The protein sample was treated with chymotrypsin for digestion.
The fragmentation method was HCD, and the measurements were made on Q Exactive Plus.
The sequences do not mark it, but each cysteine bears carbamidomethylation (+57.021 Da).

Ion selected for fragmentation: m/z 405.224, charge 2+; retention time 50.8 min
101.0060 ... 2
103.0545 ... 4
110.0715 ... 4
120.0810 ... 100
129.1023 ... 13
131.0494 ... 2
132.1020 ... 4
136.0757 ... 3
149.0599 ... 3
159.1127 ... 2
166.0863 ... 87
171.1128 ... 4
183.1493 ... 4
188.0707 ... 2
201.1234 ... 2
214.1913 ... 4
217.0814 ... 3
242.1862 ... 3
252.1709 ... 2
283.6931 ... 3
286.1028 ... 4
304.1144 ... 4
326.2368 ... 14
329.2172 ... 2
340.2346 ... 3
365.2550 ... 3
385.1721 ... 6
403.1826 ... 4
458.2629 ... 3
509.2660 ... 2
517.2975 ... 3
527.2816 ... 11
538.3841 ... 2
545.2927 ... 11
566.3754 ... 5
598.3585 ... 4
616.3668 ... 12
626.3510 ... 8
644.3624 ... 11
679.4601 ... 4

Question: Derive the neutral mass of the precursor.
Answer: The expression (m/z − 1.00728) × 2 evaluates to 808.433 Da.

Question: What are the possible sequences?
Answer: KLSESVF [strong]

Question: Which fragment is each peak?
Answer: 166.09 y1+, 242.19 b2+, 329.22 b3+, 458.26 b4+, 545.29 b5+, 644.36 b6+, 527.28 b5-H2O+, 626.35 b6-H2O+, 214.19 a2+, 517.30 a5+, 616.37 a6+, 201.12 int(LS), 217.08 int(SE), 286.10 int(SES-H2O), 304.11 int(SES), 403.18 int(SESV), 120.08 immonium F